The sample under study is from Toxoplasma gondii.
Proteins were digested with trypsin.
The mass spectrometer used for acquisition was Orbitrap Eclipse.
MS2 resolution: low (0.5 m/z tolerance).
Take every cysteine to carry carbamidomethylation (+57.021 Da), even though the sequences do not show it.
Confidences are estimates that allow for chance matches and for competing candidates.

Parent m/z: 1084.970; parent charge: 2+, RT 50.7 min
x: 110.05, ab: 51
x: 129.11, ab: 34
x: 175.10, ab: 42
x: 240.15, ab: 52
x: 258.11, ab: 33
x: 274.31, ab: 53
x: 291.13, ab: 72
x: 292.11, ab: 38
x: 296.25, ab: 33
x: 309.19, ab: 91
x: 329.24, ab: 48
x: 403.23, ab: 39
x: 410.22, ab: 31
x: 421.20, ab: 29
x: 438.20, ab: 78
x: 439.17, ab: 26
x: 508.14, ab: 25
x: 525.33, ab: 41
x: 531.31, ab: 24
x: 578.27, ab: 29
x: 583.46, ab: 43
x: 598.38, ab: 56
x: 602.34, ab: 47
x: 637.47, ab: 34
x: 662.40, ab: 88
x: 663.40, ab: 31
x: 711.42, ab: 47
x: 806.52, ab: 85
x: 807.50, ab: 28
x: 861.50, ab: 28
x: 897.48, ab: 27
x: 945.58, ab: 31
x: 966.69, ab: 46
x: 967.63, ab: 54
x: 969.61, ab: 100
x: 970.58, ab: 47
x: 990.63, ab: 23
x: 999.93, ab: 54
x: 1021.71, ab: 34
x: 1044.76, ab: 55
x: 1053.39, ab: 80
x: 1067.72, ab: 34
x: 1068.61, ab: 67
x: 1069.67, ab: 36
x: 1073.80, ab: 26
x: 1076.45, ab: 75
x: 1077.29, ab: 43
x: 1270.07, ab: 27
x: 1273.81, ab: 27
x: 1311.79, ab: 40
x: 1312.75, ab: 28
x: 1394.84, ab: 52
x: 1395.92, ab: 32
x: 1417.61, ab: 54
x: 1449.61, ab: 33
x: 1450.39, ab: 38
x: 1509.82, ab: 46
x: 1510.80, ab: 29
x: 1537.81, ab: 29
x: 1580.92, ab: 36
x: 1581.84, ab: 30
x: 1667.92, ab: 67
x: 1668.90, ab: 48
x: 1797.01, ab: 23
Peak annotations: {"imm H": 110.05, "y1": 175.10, "y2": 274.31, "b3-H2O": 291.13, "b3": 309.19, "y3": 403.23, "a4": 410.22, "b4-NH3": 421.20, "b4": 438.20, "b4 13C": 439.17, "b5-NH3": 508.14, "b5": 525.33, "y4": 531.31, "b6-H2O": 578.27, "y5": 602.34, "b7": 711.42, "y7": 806.52, "y7 13C": 807.50, "y8": 969.61, "y8 13C": 970.58, "y17-H2O 2+": 990.63, "y9": 1068.61, "y9 13C": 1069.67, "y11": 1311.79, "y11 13C": 1312.75}
Call: GNHESADM[Oxidation]NEVYGFAQEVR, very strong
Chemical formula: C90H133N27O34S | Calculated mass: 2167.9229 Da | Share of listed intensity explained: 42% | Bond coverage: 13 of 18 | Neutral mass: 2167.925 Da | Order not fixed by the main ion series: G1-H3, A6-D7, N9-E10, G13-F14